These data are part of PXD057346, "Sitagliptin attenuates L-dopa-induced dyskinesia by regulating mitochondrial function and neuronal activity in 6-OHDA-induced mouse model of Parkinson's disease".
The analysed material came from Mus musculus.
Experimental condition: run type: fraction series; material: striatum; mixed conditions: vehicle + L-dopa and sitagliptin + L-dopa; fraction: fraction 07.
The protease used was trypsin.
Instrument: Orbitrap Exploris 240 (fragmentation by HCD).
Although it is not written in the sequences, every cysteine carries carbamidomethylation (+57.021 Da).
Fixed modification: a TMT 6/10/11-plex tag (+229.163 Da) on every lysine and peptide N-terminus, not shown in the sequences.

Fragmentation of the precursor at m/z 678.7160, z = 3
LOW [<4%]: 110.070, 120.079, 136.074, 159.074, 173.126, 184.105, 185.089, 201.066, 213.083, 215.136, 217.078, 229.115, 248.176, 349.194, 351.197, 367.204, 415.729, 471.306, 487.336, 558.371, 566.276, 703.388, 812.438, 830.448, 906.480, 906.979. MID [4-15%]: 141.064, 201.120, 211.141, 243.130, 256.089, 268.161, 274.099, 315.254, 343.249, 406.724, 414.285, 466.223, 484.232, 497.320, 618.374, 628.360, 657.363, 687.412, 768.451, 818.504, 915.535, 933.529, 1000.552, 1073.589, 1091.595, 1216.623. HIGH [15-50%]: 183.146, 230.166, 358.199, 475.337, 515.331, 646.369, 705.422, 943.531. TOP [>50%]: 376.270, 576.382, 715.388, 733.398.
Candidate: LATMSPIGTDLETVK
Confidence: high
Calculated monoisotopic mass: 2033.1484 Da | Share of listed intensity explained: 89% | Backbone bonds with an ion: 14 of 14 | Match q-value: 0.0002 | Organism: Mus musculus | Precursor neutral mass: 2033.126 Da
What each peak is: 733.398: b5, 376.270: y1, 715.388: b5-H2O, 576.382: y3, 646.369: b4, 705.422: y4, 475.337: y2, 515.331: b3, 230.166: intact tag, 183.146: int(PI-CO), 943.531: b7, 687.412: y4-H2O, 1216.623: b10, 414.285: b2, 256.089: int(GTD-H2O), 818.504: y5, 343.249: b1, 201.120: int(TV), 484.232: int(PIGTD), 915.535: a7, 211.141: int(PI), 141.064: int(GT-H2O), 628.360: b4-H2O, 933.529: y6, 1091.595: y8, 268.161: int(PIG), 1000.552: b8, 618.374: a4, 497.320: b3-H2O, 1073.589: y8-H2O, 243.130: int(LE), 274.099: int(GTD), 315.254: a1, 217.078: int(TD), 215.136: int(LE-CO), 830.448: b6, 229.115: int(DL), 159.074: int(GT), 185.089: int(SP), 173.126: int(TV-CO), 812.438: b6-H2O, 487.336: a3, 558.371: y3-H2O